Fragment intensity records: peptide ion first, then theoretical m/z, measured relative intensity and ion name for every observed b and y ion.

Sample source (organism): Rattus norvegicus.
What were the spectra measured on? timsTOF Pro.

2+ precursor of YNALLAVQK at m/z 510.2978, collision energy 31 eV
278.114/721 <b(2)>
374.240/999 <y(3)>
445.277/511 <y(4)>
558.361/421 <y(5)>
671.445/428 <y(6)>
742.482/699 <y(7)>
856.525/330 <y(8)>

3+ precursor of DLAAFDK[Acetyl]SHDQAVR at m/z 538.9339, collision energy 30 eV
229.118/287 <b(2)>
274.187/202 <y(2)>
300.155/372 <b(3)>
345.224/291 <y(3)>
363.188/475 <y(6) 2+>
371.193/578 <b(4)>
406.704/435 <y(7) 2+>
473.283/260 <y(4)>
491.757/421 <y(8) 2+>
549.270/435 <y(9) 2+>
588.310/264 <y(5)>
622.805/999 <y(10) 2+>
658.323/815 <y(11) 2+>
693.842/708 <y(12) 2+>
725.369/551 <y(6)>
812.401/524 <y(7)>
982.506/358 <y(8)>
1097.533/233 <y(9)>
1244.602/345 <y(10)>

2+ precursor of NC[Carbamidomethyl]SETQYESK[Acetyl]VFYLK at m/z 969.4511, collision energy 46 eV
260.197/242 <y(2)>
275.081/749 <b(2)>
362.113/110 <b(3)>
423.260/999 <y(3)>
491.155/455 <b(4)>
570.329/705 <y(4)>
592.203/683 <b(5)>
669.397/441 <y(5)>
720.262/73 <b(6)>
839.503/404 <y(6)>
883.325/639 <b(7)>
926.535/536 <y(7)>
1012.368/389 <b(8)>
1055.577/316 <y(8)>
1099.400/426 <b(9)>
1218.641/220 <y(9)>
1346.699/551 <y(10)>
1368.574/419 <b(11)>
1447.747/147 <y(11)>
1515.642/257 <b(12)>
1663.821/235 <y(13)>

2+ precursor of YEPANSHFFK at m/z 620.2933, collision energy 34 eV
293.113/651 <b(2)>
441.250/999 <y(3)>
665.341/674 <y(5)>
779.383/561 <y(6)>
850.421/123 <y(7)>
947.473/719 <y(8)>